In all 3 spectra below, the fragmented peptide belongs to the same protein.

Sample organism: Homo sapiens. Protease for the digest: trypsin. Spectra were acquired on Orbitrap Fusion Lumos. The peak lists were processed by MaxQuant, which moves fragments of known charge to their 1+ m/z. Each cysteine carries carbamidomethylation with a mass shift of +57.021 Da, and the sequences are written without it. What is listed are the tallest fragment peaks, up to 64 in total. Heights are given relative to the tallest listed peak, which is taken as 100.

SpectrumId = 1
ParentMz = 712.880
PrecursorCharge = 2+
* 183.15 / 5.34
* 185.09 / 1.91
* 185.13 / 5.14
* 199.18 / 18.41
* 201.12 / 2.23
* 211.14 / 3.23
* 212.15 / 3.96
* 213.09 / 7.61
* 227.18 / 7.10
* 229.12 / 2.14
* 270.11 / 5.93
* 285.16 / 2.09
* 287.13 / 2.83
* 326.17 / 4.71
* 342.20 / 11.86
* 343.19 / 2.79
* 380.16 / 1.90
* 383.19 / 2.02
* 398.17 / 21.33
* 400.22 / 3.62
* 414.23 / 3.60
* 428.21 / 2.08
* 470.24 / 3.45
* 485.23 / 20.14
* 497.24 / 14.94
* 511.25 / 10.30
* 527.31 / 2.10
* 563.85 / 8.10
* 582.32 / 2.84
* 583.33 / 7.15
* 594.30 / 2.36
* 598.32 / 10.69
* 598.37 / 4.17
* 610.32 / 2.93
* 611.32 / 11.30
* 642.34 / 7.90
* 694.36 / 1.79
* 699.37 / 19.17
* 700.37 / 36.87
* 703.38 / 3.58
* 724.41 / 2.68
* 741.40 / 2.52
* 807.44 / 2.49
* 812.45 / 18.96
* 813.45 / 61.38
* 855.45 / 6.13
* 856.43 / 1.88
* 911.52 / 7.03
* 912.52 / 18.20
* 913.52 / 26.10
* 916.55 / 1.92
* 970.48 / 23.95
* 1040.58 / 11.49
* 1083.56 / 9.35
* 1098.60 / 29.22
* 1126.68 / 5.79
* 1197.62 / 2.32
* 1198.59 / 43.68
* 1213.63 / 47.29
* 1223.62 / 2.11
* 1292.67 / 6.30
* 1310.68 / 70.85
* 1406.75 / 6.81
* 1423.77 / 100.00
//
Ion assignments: y2 +GK(+8) (212.15) | y3 +M (343.19) | y4 +A (414.23) | y5 +L (527.31) | y6 +D (642.34) | y7 +V (741.40) | y8 +N (855.45) | y9 +D (970.48) | y10 +I (1083.56) | y11 +D (1198.59) | b2 +IL (227.18) | b3 +D (342.20) | a2 (199.18)
What it could be:
1. ILDIDNVDLAMGK(+8) (confidence 99%)

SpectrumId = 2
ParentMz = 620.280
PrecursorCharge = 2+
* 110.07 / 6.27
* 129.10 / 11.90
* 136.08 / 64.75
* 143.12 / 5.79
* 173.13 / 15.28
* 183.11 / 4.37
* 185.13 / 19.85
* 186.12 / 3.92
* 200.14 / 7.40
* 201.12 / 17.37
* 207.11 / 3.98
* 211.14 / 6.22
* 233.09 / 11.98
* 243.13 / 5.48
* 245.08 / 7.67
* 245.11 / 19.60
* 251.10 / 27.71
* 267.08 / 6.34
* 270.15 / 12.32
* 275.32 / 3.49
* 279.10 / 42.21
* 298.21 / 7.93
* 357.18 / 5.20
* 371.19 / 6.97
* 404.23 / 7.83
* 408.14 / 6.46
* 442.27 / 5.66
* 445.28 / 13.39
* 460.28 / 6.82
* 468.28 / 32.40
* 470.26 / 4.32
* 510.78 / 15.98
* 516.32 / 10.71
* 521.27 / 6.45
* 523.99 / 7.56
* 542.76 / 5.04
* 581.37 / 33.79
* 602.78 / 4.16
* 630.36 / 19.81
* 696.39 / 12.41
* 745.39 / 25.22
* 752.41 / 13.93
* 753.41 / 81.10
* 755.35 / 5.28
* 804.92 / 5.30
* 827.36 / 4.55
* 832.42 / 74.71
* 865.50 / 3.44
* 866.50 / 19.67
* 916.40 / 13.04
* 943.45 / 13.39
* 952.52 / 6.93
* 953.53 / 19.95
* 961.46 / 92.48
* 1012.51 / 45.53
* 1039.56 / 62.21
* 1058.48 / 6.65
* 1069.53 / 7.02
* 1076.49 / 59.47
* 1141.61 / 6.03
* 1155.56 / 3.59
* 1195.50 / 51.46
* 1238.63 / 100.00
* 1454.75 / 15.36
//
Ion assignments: y1 +R(+10) (185.13) | y2 +I (298.21) | y3 +F (445.28) | y4 +A (516.32) | y5 +N (630.36) | y6 +D (745.39) | y7 +S (832.42) | y8 +E (961.46) | y9 +D (1076.49) | b2 +YD (279.10) | b3 +E (408.14) | y8-H2O (943.45) | y9-H2O (1058.48) | a2 (251.10) | imm. Y (136.08)
What it could be:
1. YDESDNAFIR(+10) (confidence 99%)

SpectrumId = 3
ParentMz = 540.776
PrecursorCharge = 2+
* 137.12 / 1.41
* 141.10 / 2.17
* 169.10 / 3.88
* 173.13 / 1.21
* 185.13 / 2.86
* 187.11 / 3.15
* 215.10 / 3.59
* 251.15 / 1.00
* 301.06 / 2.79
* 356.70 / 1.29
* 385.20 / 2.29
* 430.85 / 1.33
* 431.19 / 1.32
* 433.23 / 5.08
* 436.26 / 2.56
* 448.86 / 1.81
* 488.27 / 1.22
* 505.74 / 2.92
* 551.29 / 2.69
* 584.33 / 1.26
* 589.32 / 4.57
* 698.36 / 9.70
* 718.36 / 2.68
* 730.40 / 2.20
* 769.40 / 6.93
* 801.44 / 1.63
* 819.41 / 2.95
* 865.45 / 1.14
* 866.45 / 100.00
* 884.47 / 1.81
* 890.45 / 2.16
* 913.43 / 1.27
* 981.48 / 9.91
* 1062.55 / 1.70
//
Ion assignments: y1 +R(+10) (185.13) | y3 +K(+8)D (436.26) | y4 +D (551.29) | y5 +F (698.36) | y6 +A (769.40) | y6 2+ (385.20) | y7 +P (866.45) | y8 +D (981.48) | b2 +VD (215.10) | a2 (187.11) | internal PA-CO (141.10) | internal PA (169.10) | internal DPAF (431.19)
What it could be:
1. VDPAFDK(+8)DR(+10) (confidence 99%)

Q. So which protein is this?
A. Mitochondrial import inner membrane translocase subunit TIM44 (TIMM44, O43615).

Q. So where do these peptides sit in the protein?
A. YDESDNAFIR (265-274), VDPAFDKDR (306-314), ILDIDNVDLAMGK (369-381).

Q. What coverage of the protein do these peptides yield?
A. 32 out of 452 residues (7%).